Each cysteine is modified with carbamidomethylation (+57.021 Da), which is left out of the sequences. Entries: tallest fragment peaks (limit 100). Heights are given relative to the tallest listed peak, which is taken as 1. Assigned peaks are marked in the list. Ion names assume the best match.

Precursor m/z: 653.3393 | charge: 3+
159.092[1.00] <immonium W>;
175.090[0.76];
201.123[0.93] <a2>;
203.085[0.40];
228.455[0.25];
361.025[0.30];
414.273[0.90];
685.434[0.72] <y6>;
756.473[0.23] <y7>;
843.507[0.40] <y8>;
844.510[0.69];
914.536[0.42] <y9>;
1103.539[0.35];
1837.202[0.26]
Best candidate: DIWGSDADALASAANLLVR - weak, 60%; else something unlisted - weak, 40%

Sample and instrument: The sample derives from Caulobacter vibrioides. Sample details: strain: NA1000 derivative; material: cells; extract: anti-FLAG co-immunoprecipitation after formaldehyde crosslinking. enzyme=trypsin. Spectra were recorded on Q Exactive Plus using HCD fragmentation.